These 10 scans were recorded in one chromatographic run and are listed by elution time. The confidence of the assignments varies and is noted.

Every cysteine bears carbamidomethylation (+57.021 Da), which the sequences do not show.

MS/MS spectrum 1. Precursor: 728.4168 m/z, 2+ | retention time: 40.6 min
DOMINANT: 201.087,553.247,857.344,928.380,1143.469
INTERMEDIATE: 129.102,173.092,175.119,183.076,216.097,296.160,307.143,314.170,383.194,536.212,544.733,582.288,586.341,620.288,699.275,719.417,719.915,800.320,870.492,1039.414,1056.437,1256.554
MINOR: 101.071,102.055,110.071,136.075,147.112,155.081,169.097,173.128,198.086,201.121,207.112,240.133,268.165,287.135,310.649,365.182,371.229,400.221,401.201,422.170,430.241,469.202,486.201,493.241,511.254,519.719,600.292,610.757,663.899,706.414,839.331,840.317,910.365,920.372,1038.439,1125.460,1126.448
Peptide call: EKIILTGDRPTGR (prob. 90%)
Precursor error: -1.0 ppm; Cleavages seen: 5 of 12; Precursor neutral mass: 1454.819 Da
Interpreted peaks: 102.06 a1, 175.12 y1, 240.13 b2-18, 371.23 b3, 430.24 y4, 586.34 y5, 663.90 y12^2+, 719.42 parent-18^2+, 719.92 parent-18^2+ M+1, 870.49 b8
Looks chimeric with: EALSQAGTYNDCK, charge 2, m/z 728.82; its peaks: 147.11 y1, 201.09 b2, 307.14 y2, 314.17 b3, 401.20 b4, 422.17 y3, 536.21 y4, 699.28 y5, 800.32 y6, 857.34 y7, 928.38 y8, 1056.44 y9, 1143.47 y10, 1256.55 y11

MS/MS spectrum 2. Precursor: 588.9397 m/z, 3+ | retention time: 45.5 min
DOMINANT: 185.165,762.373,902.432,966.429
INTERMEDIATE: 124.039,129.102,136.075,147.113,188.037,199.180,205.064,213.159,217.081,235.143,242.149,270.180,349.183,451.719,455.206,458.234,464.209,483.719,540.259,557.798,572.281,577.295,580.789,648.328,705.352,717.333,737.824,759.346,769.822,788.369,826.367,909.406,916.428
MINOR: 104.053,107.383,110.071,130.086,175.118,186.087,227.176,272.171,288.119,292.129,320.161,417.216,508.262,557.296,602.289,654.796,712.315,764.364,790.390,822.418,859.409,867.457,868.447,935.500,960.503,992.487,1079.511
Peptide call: LLDDGM[+15.9949]TENDDRNLK (prob. 90%)
Precursor error: -1.3 ppm; Cleavages seen: 5 of 14; Precursor neutral mass: 1763.797 Da
Interpreted peaks: 104.05 M immonium, 129.10 y1-18, 130.09 y1-17, 147.11 y1, 199.18 a2, 227.18 b2, 654.80 y11^2+, 712.32 y12^2+, 737.82 y13-64^2+, 769.82 y13^2+, 826.37 y14^2+
Looks chimeric with: VIGM[+15.9949]GGALDSSR, charge 2, m/z 589.79; its peaks: 175.12 y1, 213.16 b2, 270.18 b3, 349.18 y3, 417.22 b4, 464.21 y4, 577.30 y5, 648.33 y6, 705.35 y7, 762.37 y8, 909.41 y9, 966.43 y10, 1079.51 y11

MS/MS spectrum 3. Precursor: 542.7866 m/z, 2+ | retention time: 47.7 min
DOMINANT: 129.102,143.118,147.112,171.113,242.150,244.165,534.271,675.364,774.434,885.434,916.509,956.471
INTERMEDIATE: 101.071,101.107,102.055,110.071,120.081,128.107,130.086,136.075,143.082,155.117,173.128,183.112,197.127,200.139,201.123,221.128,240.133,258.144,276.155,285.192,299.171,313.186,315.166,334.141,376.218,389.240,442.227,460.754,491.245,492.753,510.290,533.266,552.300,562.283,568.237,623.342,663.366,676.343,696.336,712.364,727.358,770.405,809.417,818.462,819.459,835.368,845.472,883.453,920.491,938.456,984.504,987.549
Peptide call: KADFAYLEK (prob. 99%)
Precursor error: -1.3 ppm; Cleavages seen: 8 of 8; Precursor neutral mass: 1083.559 Da
Interpreted peaks: 101.11 a1, 102.06 E immonium, 120.08 F immonium, 129.10 y1-18, 130.09 y1-17, 136.08 Y immonium, 147.11 y1, 183.11 b2-17, 200.14 b2, 258.14 y2-18, 276.16 y2, 315.17 b3, 334.14 int. ADF, 389.24 y3, 533.27 b5, 534.27 parent-17^2+, 552.30 y4, 623.34 y5, 696.34 b6, 770.41 y6, 809.42 b7, 885.43 y7, 938.46 b8, 956.47 y8

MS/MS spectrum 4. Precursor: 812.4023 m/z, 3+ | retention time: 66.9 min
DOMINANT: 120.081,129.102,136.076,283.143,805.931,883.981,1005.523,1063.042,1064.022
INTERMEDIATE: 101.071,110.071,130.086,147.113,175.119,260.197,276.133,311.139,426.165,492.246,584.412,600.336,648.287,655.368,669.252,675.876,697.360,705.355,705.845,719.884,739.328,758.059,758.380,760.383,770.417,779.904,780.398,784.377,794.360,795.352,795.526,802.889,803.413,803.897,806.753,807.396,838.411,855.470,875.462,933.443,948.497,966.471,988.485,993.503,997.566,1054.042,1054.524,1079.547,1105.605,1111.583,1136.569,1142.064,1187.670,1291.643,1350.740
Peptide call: YFDNEGVATEHRPIFENGVLK (prob. 99%)
Precursor error: -2.7 ppm; Cleavages seen: 12 of 20; Precursor neutral mass: 2434.185 Da
Interpreted peaks: 110.07 H immonium, 120.08 F immonium, 129.10 y1-18, 130.09 y1-17, 136.08 Y immonium, 147.11 y1, 260.20 y2, 283.14 a2, 311.14 b2, 426.17 b3, 655.37 y11^2+, 669.25 b5, 719.88 y12^2+, 770.42 y13^2+, 805.93 y14^2+, 855.47 y15^2+, 875.46 y16-17^2+, 883.98 y16^2+, 948.50 y17^2+, 1005.52 y18^2+, 1054.04 y19-18^2+, 1054.52 y19-17^2+, 1063.04 y19^2+, 1136.57 y20^2+

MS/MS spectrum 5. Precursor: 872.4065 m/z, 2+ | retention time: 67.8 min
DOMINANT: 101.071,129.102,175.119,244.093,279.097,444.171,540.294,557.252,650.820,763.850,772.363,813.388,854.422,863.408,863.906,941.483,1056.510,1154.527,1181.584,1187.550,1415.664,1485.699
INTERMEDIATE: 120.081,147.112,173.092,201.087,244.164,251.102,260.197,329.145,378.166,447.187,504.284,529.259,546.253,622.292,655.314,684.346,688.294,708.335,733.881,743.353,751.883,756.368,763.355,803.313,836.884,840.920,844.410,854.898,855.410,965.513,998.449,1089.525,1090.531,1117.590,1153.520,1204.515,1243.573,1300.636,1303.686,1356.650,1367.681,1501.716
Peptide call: AEQDLMDKGTDFAFR (prob. 99%)
Precursor error: +2.9 ppm; Cleavages seen: 12 of 14; Precursor neutral mass: 1742.798 Da
Interpreted peaks: 101.07 Q immonium, 120.08 F immonium, 173.09 a2, 175.12 y1, 201.09 b2, 244.09 int. QD, 329.15 b3, 444.17 b4, 529.26 a5, 540.29 y4, 557.25 b5, 650.82 y11^2+, 655.31 y5, 688.29 b6, 708.34 y12^2+, 756.37 y6, 763.36 y13-18^2+, 763.85 y13-17^2+, 772.36 y13^2+, 813.39 y7, 836.88 y14^2+, 941.48 y8, 1056.51 y9, 1187.55 y10, 1204.52 b11, 1300.64 y11, 1415.66 y12

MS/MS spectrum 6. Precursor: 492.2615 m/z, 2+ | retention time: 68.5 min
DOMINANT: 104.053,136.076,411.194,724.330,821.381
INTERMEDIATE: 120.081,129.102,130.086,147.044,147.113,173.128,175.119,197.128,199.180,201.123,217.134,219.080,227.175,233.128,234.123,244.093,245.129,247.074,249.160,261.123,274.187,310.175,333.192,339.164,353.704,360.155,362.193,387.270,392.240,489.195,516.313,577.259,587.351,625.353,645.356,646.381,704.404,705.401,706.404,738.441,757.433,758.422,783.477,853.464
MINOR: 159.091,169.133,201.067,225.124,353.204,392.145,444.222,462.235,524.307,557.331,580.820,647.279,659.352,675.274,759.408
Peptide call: [-17.0265]-QINEEIVR (prob. 90%)
Precursor error: +0.1 ppm; Cleavages seen: 6 of 7; Precursor neutral mass: 982.508 Da
Interpreted peaks: 175.12 y1, 197.13 a2, 225.12 b2, 274.19 y2, 339.16 b3, 387.27 y3, 516.31 y4, 645.36 y5
Looks chimeric with: YPFDEWK, charge 2, m/z 492.73; its peaks: 147.11 y1, 261.12 b2, 333.19 y2, 462.24 y3, 577.26 y4, 724.33 y5, 821.38 y6

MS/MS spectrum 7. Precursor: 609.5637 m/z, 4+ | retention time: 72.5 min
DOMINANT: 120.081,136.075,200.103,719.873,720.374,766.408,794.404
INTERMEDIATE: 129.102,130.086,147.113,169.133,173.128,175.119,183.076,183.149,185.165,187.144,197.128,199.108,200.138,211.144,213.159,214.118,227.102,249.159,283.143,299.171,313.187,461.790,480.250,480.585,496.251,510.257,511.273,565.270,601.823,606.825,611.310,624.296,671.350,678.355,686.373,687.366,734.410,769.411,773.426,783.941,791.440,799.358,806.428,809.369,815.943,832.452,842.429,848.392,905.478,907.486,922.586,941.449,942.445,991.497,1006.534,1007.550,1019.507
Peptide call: MDNDIPLVVPEVNAADAKDRPR (prob. 90%)
Precursor error: -0.7 ppm; Cleavages seen: 6 of 21; Protein: Aspartate-semialdehyde dehydrogenase (asd, A0A139KUL1); Precursor neutral mass: 2434.226 Da
Interpreted peaks: 175.12 y1, 480.25 y13^3+, 480.59 y13^3+ M+1, 606.83 y11^2+, 671.35 y12^2+, 719.87 y13^2+, 720.37 y13^2+ M+1, 769.41 y14^2+, 799.36 b7

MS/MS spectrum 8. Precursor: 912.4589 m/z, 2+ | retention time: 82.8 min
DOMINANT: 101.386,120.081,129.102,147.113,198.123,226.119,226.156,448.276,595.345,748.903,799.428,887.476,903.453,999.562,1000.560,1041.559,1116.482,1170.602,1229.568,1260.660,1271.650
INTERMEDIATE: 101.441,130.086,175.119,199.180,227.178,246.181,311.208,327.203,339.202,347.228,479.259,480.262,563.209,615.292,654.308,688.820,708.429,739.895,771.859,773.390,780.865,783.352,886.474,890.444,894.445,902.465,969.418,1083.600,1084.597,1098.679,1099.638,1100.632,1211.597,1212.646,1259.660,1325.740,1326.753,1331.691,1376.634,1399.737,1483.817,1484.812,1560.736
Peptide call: LILLEENQGFADGYNK (prob. 60%)
Precursor neutral mass: 1822.903 Da
Interpreted peaks: 120.08 F immonium, 129.10 y1-18, 130.09 y1-17, 147.11 y1, 199.18 a2, 227.18 b2, 903.45 parent-18^2+
Looks chimeric with: FDDNACVLLNNAGEIR, charge 2, m/z 910.93; its peaks: 175.12 y1, 563.21 b5, 773.39 y7, 886.47 y8, 999.56 y9

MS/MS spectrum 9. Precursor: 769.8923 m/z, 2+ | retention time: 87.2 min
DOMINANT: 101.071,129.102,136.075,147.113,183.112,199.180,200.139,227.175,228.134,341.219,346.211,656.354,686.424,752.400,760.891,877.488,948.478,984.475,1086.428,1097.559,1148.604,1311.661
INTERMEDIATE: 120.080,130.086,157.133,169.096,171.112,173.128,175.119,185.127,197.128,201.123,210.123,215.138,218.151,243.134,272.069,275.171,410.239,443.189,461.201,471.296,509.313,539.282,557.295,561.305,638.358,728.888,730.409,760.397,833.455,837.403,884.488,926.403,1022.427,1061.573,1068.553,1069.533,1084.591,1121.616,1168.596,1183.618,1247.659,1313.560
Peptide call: QVYSLDM[+15.9949]GALVAGAK (prob. 90%)
Precursor error: -7.1 ppm; Cleavages seen: 10 of 14; Precursor neutral mass: 1537.770 Da
Interpreted peaks: 101.07 a1, 129.10 y1-18, 130.09 y1-17, 136.08 Y immonium, 147.11 y1, 157.13 int. AL-28, 171.11 int. VA, 185.13 int. AL, 200.14 a2, 201.12 y2-17, 210.12 b2-18, 218.15 y2, 228.13 b2, 275.17 y3, 341.22 int. GALV, 346.21 y4, 461.20 b4-17, 686.42 y8, 760.89 parent-18^2+, 833.46 y9, 884.49 y10-64, 948.48 y10, 1061.57 y11, 1148.60 y12, 1247.66 y13-64, 1311.66 y13

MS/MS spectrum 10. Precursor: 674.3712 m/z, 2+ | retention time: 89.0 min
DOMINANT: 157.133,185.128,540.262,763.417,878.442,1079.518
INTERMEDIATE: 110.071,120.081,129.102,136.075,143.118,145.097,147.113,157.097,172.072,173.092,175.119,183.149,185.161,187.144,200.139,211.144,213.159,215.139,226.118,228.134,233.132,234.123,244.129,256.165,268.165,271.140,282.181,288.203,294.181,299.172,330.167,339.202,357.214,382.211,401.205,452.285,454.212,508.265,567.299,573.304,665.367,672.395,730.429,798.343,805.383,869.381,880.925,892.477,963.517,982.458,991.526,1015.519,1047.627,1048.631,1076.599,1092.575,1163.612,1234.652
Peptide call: LAATLDPVLCFK (prob. 99%)
Precursor error: +0.8 ppm; Cleavages seen: 10 of 11; Precursor neutral mass: 1346.728 Da
Interpreted peaks: 120.08 F immonium, 129.10 y1-18, 145.10 int. AT-28, 147.11 y1, 157.13 a2, 173.09 int. AT, 185.13 b2, 187.14 int. TL-28, 213.16 int. VL, 215.14 int. TL, 226.12 int. AAT-18, 244.13 int. AAT, 256.17 b3, 294.18 y2, 330.17 int. TLD, 339.20 b4-18, 357.21 b4, 382.21 y6^2+, 401.21 int. ATLD, 452.29 b5-18, 454.21 y3, 567.30 y4, 573.30 y10-18^2+, 665.37 parent-18^2+, 763.42 y6, 878.44 y7, 991.53 y8, 1092.58 y9, 1163.61 y10, 1234.65 y11

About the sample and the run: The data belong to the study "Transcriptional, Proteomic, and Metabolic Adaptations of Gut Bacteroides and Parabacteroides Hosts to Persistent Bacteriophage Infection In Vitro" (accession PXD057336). The protein sample was treated with trypsin for digestion. Spectra were recorded on Orbitrap Exploris 480 using HCD fragmentation.